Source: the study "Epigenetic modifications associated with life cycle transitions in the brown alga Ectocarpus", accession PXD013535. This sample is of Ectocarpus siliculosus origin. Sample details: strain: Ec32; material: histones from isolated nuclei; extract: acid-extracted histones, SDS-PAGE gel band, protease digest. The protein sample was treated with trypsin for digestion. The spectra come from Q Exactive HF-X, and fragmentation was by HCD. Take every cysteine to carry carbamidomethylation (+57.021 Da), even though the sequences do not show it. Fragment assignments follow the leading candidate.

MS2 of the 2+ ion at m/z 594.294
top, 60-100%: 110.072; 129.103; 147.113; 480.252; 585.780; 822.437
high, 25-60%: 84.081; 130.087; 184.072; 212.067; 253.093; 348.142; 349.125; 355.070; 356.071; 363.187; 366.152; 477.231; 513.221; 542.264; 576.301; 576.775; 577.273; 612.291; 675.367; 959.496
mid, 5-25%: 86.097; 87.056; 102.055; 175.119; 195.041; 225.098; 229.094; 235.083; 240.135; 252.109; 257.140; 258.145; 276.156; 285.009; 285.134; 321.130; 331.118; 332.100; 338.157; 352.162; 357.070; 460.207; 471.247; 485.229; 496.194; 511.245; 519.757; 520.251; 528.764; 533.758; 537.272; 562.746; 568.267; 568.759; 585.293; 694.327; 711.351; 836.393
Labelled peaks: Imm-K-17 at 84.081; a1 at 87.056; Imm-E at 102.055; Imm-H at 110.072; y1-18 at 129.103; y1-17 at 130.087; y1 at 147.113; b2-17 at 212.067; b2 at 229.094; int. NH at 252.109; int. HF-28 at 257.140; y2-18 at 258.145; y2 at 276.156; int. HF at 285.134; a3 at 338.157; b3-18 at 348.142; b3-17 at 349.125; y3 at 363.187; b3 at 366.152; y4-17 at 460.207; y8-18^2 at 471.247; y4 at 477.231; y8^2 at 480.252; a4 at 485.229; b4-17 at 496.194; b4 at 513.221; y9-17^2 at 528.764; y9^2 at 537.272; y5 at 576.301; parent-18^2 at 585.293; parent-17^2 at 585.780; b5 at 612.291; y6 at 675.367; b6-17 at 694.327; b6 at 711.351; y7 at 822.437; y8 at 959.496
Candidates, best first:
1. NNHFVVNSEK - 99%
Modifications: none
Monoisotopic mass: 1186.5731 Da
Matched intensity: 74%
Cleavages seen: 9 of 9
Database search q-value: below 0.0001
Species: Ectocarpus siliculosus
Stretches of unproven order: none